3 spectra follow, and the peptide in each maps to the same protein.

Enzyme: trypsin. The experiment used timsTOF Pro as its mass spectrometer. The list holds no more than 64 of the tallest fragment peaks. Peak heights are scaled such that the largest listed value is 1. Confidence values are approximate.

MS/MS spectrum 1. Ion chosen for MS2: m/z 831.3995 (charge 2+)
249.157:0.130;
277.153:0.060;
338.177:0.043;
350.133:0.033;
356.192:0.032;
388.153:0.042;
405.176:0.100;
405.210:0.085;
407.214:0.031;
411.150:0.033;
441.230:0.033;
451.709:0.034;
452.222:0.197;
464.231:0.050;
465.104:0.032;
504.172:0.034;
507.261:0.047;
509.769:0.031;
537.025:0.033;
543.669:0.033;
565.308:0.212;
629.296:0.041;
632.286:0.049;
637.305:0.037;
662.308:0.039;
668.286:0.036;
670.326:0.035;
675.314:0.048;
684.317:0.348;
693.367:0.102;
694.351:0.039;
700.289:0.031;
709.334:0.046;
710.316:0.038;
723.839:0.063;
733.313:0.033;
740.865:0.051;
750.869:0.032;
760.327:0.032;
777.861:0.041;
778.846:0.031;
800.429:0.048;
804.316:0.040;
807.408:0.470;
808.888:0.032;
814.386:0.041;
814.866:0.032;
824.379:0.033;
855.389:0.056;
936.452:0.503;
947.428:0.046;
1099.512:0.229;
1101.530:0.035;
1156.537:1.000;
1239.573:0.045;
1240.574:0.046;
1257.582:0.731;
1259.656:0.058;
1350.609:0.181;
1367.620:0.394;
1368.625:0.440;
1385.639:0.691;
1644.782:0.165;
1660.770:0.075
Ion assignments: 1156.537 y9 | 1257.582 y10 | 1385.639 y11 | 936.452 y7 | 807.408 y6 | 1368.625 y11-NH3 | 1367.620 y11-H2O | 684.317 y11-H2O 2+ | 1099.512 y8 | 565.308 y4 | 452.222 y3 | 249.157 a2 | 693.367 y5 | 405.210 b3 | 277.153 b2 | 855.389 b7 | 740.865 y12-H2O 2+ | 1240.574 y10-H2O isotope | 1239.573 y10-H2O | 338.177 y2 | 629.296 y10 2+ | 350.133 int(GYE) | 356.192 int(NQL)
Best candidate: YIQTGYENQLNYR
Probability correct: 0.99
Other possibilities: n/a

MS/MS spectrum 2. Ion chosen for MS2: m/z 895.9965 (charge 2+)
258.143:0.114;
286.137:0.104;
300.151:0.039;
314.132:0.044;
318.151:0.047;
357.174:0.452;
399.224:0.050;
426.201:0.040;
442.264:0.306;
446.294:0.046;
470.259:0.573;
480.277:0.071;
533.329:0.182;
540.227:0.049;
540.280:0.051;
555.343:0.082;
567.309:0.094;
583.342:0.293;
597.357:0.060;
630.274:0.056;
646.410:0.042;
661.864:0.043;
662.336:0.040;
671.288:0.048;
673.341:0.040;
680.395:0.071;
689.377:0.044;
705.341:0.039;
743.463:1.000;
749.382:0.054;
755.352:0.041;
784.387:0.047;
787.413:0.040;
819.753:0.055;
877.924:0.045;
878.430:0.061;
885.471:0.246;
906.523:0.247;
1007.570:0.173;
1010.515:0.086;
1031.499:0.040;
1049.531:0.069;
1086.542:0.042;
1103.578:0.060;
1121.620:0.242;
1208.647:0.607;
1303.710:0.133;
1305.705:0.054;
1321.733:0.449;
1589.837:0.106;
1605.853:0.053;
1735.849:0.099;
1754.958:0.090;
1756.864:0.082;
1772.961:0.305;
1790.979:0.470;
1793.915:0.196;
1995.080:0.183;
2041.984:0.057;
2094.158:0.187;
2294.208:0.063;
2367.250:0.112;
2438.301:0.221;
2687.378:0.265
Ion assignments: 743.463 y7 | 1208.647 y11 | 470.259 b5 | 1790.979 prec | 357.174 b4 | 1321.733 y12 | 442.264 a5 | 583.342 b6 | 906.523 y8 | 885.471 b9 | 1121.620 y10 | 533.329 y5 | 1007.570 y9 | 1303.710 y12-H2O | 1589.837 y15-NH3 | 286.137 int(IDG) | 597.357 int(PLSSIV) | 399.224 int(IDGI) | 446.294 y4 | 646.410 y6 | 1031.499 b10-NH3 | 300.151 b3
Best candidate: AIDGILSNTYPLSSIVK
Probability correct: 0.99
Other possibilities: n/a

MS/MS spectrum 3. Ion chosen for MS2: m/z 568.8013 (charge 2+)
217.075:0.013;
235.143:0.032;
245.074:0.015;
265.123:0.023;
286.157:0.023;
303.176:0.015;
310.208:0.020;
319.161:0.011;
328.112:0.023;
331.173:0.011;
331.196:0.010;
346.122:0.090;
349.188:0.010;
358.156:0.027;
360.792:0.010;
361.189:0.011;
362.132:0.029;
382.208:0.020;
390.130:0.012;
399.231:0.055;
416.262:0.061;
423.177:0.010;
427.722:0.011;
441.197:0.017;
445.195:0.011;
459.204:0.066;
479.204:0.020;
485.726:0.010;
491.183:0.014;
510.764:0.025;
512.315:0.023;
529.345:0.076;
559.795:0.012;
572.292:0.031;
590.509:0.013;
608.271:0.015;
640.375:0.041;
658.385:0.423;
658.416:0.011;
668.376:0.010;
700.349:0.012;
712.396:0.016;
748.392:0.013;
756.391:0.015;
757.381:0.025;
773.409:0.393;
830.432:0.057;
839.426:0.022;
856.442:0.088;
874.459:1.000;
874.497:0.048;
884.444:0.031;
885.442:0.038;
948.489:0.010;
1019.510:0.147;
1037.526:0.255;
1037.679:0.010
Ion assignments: 874.459 y7 | 658.385 y5 | 773.409 y6 | 1037.526 y8 | 1019.510 y8-H2O | 346.122 int(TDE) | 856.442 y7-H2O | 529.345 y4 | 459.204 int(TDEL) | 416.262 y3 | 399.231 y3-NH3 | 640.375 y5-H2O | 235.143 a2 | 358.156 int(DEL) | 328.112 int(TDE-H2O) | 286.157 y2-NH3 | 512.315 y4-NH3 | 479.204 b4 | 245.074 int(DE) | 303.176 y2 | 756.391 y6-NH3 | 559.795 prec-H2O 2+
Best candidate: VYTDELLQR
Probability correct: 0.99
Other possibilities: n/a

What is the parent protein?
Complement C3-like (LOC113065133, A0A6P6M5W1, Carassius auratus).